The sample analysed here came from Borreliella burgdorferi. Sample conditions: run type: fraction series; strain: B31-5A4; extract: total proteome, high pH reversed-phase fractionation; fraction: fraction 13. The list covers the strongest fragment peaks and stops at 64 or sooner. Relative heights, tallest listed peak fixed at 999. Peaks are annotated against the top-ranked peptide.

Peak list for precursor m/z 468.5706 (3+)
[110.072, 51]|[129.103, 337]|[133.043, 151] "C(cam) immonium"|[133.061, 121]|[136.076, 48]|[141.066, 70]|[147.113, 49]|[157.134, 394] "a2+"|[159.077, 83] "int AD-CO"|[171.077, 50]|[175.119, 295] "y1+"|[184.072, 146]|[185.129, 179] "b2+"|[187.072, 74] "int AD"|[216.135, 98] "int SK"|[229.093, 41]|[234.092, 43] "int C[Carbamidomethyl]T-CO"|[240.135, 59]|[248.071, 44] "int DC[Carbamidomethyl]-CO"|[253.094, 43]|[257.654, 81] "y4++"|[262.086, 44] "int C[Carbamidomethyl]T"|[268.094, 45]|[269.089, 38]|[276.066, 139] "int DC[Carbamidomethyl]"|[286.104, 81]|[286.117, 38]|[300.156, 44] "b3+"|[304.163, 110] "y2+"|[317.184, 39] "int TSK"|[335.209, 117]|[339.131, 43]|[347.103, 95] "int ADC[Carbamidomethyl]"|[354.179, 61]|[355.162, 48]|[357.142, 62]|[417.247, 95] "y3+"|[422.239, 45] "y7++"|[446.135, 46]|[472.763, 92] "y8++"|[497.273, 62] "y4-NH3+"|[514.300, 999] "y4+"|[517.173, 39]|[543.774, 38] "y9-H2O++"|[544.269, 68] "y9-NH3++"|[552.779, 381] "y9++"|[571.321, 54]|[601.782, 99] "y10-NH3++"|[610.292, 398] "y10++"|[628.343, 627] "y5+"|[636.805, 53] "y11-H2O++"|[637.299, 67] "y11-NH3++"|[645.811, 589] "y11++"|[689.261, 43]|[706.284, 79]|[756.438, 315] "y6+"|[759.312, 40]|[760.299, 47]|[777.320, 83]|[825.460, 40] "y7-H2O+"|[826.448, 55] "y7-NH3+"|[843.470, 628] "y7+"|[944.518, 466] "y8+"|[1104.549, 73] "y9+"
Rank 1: LADC[Carbamidomethyl]TSKNPLER, secure, 99%
Calculated mass: 1402.6875 Da; Mass error: +1.8 ppm; Share of listed intensity explained: 78%; Stretches of unproven order: none